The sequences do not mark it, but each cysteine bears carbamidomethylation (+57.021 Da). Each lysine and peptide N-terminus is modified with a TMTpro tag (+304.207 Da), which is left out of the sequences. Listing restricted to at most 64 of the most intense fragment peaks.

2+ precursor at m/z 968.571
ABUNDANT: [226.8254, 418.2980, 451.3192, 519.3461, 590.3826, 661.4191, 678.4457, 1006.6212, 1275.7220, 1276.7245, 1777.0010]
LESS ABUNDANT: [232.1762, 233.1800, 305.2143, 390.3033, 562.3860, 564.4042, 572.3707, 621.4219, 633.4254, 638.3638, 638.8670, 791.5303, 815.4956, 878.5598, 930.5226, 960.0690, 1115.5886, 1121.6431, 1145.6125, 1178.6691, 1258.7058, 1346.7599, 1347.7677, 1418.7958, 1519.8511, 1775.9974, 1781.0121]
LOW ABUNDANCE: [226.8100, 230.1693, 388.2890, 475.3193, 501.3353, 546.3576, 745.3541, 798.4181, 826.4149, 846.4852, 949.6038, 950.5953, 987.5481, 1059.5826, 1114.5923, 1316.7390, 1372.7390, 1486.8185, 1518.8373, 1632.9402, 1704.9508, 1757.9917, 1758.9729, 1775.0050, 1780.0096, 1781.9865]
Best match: LTAAPGN[Deamidated]GASIGGLK (prob. 99%)
Theoretical neutral mass: 1935.1286 Da | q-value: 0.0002 | Observed mass: 1935.127 Da | Order not fixed by the main ion series: none
Fragment ions:
  305.21 whole tag
  390.30 a(1)
  418.30 b(1)
  451.32 y(1)
  501.34 b(2)-H2O
  519.35 b(2)
  562.39 a(3)
  564.40 y(2)
  572.37 b(3)-H2O
  590.38 b(3)
  621.42 y(3)
  633.43 a(4)
  638.36 y(11)++
  661.42 b(4)
  678.45 y(4)
  791.53 y(5)
  815.50 b(6)
  878.56 y(6)
  930.52 b(7)
  949.60 y(7)
  987.55 b(8)
  1006.62 y(8)
  1121.64 y(9)
  1145.61 b(10)
  1178.67 y(10)
  1258.71 b(11)
  1275.72 y(11)
  1346.76 y(12)
  1347.77 y(12) 13C
  1372.74 b(13)
  1518.84 y(14)

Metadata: Proteolysis: trypsin. Instrument of acquisition: Orbitrap Fusion Lumos.